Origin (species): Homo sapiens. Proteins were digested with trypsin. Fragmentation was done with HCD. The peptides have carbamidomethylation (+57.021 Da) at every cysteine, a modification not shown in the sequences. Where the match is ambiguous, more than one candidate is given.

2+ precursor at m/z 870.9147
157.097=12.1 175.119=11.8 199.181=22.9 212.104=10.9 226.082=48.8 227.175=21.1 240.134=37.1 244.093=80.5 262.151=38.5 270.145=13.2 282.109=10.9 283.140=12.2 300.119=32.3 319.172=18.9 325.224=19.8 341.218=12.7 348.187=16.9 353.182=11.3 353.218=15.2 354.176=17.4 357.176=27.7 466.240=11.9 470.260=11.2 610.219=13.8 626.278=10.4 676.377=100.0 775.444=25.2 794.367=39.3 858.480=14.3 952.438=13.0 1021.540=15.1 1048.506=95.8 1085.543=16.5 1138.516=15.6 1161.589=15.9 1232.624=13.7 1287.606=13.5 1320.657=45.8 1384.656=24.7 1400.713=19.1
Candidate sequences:
#1 ENLPSDYM(+15.99)VPIFSGR	99%
Formula: C77H117N19O25S; Calculated mass: 1739.8189 Da; Mass error: -2.3 ppm; Matched intensity: 51%; Cleavages seen: 9 of 14; Protein match: Myomesin-1 (MYOM1, P52179); Residues: 130-144; Species: Homo sapiens; Residues the ladder does not order: E1-N2, S5-D6, Y7-M8, P10-I11, S13-G14
Labelled peaks:
ion	m/z
y1	175.119
b2-H2O	226.082
b2	244.093
PSD-H2O internal	282.109
PSD internal	300.119
y3	319.172
b3	357.176
y4	466.240
PSDYM(+15.99) internal	610.219
y6	676.377
y7	775.444
y8-CH4SO	858.480
y9-CH4SO	1021.540
y9	1085.543
y11	1287.606
y12-CH4SO	1320.657
y12	1384.656